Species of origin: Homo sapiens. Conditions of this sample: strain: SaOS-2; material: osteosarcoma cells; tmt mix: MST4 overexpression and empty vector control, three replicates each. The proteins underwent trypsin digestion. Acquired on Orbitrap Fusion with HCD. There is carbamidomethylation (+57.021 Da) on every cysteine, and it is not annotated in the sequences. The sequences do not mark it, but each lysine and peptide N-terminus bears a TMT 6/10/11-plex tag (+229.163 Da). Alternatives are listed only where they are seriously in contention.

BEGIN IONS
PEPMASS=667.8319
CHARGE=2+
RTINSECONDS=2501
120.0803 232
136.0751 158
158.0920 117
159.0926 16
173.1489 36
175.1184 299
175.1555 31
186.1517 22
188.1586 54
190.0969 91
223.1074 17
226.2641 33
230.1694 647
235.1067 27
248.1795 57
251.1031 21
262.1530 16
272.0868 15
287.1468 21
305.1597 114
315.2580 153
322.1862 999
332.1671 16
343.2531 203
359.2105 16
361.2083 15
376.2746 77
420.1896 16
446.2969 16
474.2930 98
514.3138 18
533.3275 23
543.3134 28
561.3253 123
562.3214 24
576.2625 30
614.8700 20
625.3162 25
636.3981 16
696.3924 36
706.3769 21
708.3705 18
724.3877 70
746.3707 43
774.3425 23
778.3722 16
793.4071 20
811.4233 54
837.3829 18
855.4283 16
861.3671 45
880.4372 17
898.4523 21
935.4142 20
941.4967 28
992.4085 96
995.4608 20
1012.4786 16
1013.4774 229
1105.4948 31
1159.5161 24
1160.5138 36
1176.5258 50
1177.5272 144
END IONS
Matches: {"IMSYSSDFR": "99%"}
Modifications: only the fixed ones
Chemical formula: C56[13C]4H92N13[15N]O18S
Theoretical neutral mass: 1333.6539 Da
Precursor mass error: -3.5 ppm
Bonds covered: 8 of 8
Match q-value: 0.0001
Source protein: E3 ubiquitin-protein ligase UBR1 (UBR1, Q8IWV7)
Residues: 324-332
Interpreted peaks: 175.1184 y1, 322.1862 y2, 774.3425 y6, 861.3671 y7, 992.4085 y8, 343.2531 b1, 474.2930 b2, 561.3253 b3, 724.3877 b4, 811.4233 b5, 898.4523 b6, 1013.4774 b7, 158.0920 y1-NH3, 305.1597 y2-NH3, 420.1896 y3-NH3, 543.3134 b3-H2O, 706.3769 b4-H2O, 793.4071 b5-H2O, 880.4372 b6-H2O, 995.4608 b7-H2O, 315.2580 a1, 446.2969 a2, 533.3275 a3, 696.3924 a4, 223.1074 int SY-CO, 251.1031 int SY, 120.0803 immonium F, 136.0751 immonium Y, 230.1694 intact tag